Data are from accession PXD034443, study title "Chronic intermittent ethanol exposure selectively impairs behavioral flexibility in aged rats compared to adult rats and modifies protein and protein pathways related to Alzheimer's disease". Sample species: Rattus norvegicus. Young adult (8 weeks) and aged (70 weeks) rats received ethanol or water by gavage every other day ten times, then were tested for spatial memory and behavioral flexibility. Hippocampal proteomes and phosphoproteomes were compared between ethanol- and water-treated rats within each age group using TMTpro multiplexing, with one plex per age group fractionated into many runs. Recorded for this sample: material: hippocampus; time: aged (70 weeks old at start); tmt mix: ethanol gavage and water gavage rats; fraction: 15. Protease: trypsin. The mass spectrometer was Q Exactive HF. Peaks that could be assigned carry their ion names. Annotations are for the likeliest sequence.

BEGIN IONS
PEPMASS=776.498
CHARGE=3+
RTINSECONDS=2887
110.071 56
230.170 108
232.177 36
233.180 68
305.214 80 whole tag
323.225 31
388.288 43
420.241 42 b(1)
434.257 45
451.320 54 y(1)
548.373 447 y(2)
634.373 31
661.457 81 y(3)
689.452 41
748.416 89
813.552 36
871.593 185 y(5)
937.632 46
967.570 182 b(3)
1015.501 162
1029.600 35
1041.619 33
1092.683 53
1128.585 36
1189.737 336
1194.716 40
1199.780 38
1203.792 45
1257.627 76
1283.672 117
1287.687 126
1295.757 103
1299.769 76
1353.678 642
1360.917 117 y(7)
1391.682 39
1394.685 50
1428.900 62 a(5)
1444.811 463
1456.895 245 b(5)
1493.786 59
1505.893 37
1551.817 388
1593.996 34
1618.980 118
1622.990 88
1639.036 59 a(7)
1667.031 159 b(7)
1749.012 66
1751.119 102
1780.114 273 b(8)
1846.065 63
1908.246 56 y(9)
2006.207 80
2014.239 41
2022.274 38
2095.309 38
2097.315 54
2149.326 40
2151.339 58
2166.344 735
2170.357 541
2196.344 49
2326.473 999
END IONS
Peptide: [+304.2071]-DK[+304.2071]DGK[+304.2071]PLLPK[+304.2071]
P(correct): 0.99
Modified residues: a TMTpro tag on the N-terminus, a TMTpro tag on K2, a TMTpro tag on K5 and a TMTpro tag on K10
Calculated monoisotopic mass: 2326.4730 Da
Intensity explained: 23%
Bonds covered: 6 of 9
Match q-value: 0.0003
Organism: Rattus norvegicus
Observed mass: 2326.472 Da
Stretches of unproven order: K2-D3, G4-K5, P6-L7